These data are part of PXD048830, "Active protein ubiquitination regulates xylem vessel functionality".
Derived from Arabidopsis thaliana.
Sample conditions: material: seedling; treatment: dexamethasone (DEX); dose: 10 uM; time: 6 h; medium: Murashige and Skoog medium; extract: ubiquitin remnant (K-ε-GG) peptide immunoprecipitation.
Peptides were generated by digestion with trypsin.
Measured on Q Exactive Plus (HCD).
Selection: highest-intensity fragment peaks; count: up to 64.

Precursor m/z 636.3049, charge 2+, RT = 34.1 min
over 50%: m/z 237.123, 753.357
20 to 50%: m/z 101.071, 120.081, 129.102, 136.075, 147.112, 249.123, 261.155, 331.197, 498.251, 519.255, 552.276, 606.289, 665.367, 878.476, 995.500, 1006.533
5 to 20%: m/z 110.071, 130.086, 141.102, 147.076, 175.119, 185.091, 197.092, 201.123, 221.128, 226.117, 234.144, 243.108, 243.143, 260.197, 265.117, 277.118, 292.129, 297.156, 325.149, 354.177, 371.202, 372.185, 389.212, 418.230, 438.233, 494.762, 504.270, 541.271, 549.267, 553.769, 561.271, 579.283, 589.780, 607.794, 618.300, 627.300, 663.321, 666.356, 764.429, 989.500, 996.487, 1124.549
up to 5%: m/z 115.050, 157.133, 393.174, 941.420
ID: FEK(+114.04)FGMSPSK
Estimated probability: 0.90
Calculated monoisotopic mass: 1270.6016 Da; Precursor error: -5.0 ppm; Explained intensity: 40%; Backbone bonds with an ion: 9 of 9; Observed mass: 1270.595 Da; Residues the ladder does not order: none
Ion assignments: 753.357 -> y7, 331.197 -> y3, 606.289 -> y6, 120.081 -> F immonium, 249.123 -> a2, 129.102 -> y1-H2O, 147.112 -> y1, 995.500 -> y8, 519.255 -> b3, 498.251 -> y8^2, 418.230 -> y4, 130.086 -> y1-NH3, 277.118 -> b2, 553.769 -> y9-H2O^2, 234.144 -> y2, 1124.549 -> y9, 549.267 -> y5, 627.300 -> parent-H2O^2, 941.420 -> b7
Looks chimeric with: TYQNVIYQNK, charge 2, m/z 635.82; its peaks: 261.155 -> y2, 265.117 -> b2, 389.212 -> y3, 393.174 -> b3, 552.276 -> y4, 764.429 -> y6, 878.476 -> y7, 1006.533 -> y8